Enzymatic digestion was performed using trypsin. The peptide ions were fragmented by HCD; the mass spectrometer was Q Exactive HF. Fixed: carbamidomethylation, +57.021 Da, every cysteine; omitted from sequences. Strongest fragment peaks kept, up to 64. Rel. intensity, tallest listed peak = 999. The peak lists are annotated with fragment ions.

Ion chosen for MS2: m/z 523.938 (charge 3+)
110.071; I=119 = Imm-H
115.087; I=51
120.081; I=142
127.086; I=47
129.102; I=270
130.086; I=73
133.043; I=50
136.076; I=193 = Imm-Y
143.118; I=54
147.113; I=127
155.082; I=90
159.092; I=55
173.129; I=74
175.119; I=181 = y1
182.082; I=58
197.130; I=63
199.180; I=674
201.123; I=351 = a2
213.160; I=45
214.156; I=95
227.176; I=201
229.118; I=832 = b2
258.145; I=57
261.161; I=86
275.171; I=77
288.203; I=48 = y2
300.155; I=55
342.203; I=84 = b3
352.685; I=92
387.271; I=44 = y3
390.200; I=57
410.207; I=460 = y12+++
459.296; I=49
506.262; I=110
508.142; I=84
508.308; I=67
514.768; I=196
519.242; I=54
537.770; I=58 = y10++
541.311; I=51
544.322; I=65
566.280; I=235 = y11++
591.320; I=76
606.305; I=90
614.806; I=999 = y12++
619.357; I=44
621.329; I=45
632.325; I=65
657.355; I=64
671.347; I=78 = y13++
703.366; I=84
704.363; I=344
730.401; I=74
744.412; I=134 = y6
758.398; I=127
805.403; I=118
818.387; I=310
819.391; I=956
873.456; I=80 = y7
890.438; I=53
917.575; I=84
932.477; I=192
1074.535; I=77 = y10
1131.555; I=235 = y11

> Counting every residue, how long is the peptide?
It has 15 residues.

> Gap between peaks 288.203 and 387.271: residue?
The gap equals 99.068 and corresponds to valine (V), which has a residue mass of 99.068.

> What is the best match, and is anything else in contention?
VEIPGGGSEGYHVLR (very high, 99%)